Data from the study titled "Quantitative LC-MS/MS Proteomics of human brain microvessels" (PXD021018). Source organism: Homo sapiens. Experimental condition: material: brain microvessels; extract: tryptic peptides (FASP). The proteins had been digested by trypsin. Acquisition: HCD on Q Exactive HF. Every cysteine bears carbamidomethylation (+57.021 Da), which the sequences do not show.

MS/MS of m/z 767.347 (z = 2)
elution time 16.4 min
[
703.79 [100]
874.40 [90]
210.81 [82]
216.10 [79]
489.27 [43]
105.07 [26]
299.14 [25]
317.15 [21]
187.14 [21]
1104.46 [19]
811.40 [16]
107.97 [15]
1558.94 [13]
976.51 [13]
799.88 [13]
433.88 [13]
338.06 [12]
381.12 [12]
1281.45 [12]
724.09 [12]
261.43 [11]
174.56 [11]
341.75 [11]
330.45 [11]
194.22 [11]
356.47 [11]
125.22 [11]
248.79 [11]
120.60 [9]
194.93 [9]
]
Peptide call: SQTIDDPQCPSGTK 0.90
Modified residues: only the fixed ones
Chemical formula: C61H100N18O26S
Monoisotopic mass: 1532.6777 Da
Intensity explained: 37%
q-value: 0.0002
Observed mass: 1532.679 Da
Specificity: one end was not made by the enzyme
Residues the ladder does not order: S1-Q2, P7-C9, P10-K14
Labelled peaks: y5 (489.27), y8 (874.40), y10 (1104.46), b2 (216.10), b3 (317.15), b3-H2O (299.14)